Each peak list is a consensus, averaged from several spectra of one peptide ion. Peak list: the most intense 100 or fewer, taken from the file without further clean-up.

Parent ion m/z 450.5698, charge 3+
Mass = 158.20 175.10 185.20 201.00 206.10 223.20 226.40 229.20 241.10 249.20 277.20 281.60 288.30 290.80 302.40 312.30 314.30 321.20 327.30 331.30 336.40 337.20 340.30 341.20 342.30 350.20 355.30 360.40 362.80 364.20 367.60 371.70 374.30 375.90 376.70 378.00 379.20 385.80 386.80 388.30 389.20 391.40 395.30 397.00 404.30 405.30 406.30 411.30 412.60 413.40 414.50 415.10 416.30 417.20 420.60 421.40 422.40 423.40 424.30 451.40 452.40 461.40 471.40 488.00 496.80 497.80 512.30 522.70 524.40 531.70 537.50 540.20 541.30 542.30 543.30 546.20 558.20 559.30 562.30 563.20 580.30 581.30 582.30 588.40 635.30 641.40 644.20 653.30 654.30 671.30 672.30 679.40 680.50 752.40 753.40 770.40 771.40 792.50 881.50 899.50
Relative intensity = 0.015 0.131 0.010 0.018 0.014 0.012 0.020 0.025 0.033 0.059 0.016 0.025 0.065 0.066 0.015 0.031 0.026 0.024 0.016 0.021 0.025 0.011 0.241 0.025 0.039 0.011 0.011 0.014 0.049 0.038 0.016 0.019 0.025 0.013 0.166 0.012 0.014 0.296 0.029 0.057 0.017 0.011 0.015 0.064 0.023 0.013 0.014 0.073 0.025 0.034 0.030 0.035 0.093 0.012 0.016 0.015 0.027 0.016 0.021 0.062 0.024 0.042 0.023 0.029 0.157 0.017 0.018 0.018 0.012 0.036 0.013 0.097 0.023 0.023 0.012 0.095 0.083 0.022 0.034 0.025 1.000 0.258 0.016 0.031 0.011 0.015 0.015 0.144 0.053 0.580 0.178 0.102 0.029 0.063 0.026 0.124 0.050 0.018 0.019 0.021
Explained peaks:
175.10  y1
288.30  y2
580.30  y4
679.40  y5
340.30  y5²⁺
461.40  y7²⁺
496.80  y8²⁺
546.20  y9²⁺
558.20  b5
671.30  b6
770.40  b7
385.80  b7²⁺
899.50  b8
562.30  y4-H2O
241.10  b2-H2O
540.20  b5-H2O
653.30  b6-H2O
752.40  b7-H2O
376.70  b7-H2O²⁺
541.30  b5-H2O M+1
559.30  b5 M+1
581.30  y4 M+1
654.30  b6-H2O M+1
672.30  b6 M+1
680.50  y5 M+1
753.40  b7-H2O M+1
771.40  b7 M+1
Leading candidate: EEVAELVEYLR (99%)
Molecular formula: C60H96N14O21
Calculated monoisotopic mass: 1348.6874 Da
From protein: ATP-dependent zinc metalloprotease FtsH (ftsH, P0AAI3)
Species: Escherichia coli

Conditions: Species sampled: Escherichia coli. Fragmentation type: CID. Fragment m/z values are accurate only to about 0.5.